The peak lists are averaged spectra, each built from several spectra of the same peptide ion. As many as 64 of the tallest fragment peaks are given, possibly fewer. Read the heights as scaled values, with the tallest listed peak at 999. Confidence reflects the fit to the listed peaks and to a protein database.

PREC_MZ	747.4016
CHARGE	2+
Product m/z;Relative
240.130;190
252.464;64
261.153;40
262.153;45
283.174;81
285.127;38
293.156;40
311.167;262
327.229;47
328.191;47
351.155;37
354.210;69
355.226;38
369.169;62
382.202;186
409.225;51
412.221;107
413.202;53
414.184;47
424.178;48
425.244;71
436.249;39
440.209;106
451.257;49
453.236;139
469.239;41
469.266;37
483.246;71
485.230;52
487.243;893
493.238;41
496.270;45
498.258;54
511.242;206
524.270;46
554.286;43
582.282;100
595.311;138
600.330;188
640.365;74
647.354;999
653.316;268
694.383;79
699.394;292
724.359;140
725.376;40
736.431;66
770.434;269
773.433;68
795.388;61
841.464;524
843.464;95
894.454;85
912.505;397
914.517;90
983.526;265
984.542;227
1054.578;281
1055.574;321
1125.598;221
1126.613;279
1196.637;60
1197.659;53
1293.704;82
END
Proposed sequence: AEPAAAAAAAVLPEGGK
Certainty: 99%
Theoretical neutral mass: 1492.7886 Da
Matched intensity: 82%
Bonds covered: 12 of 16
Interpreted peaks:
| m/z | ion |
|---|---|
| 240.130 | int PAA |
| 261.153 | y3 |
| 311.167 | int PAAA |
| 351.155 | b4-H2O |
| 355.226 | int AAVL |
| 369.169 | b4 |
| 382.202 | int PAAAA |
| 412.221 | y9-H2O^2 |
| 440.209 | b5 |
| 453.236 | int PAAAAA |
| 469.239 | y5-H2O |
| 483.246 | a6 |
| 487.243 | y5 |
| 493.238 | b6-H2O |
| 511.242 | b6 |
| 554.286 | a7 |
| 582.282 | b7 |
| 600.330 | y6 |
| 647.354 | y15^2 |
| 653.316 | b8 |
| 699.394 | y7 |
| 724.359 | b9 |
| 770.434 | y8 |
| 795.388 | b10 |
| 841.464 | y9 |
| 894.454 | b11 |
| 912.505 | y10 |
| 983.526 | y11 |
| 984.542 | y11+i |
| 1054.578 | y12 |
| 1055.574 | y12+i |
| 1125.598 | y13 |
| 1126.613 | y13+i |
| 1196.637 | y14 |
| 1197.659 | y14+i |
| 1293.704 | y15 |

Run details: The sample is from Zea mays. Fragmented using CID.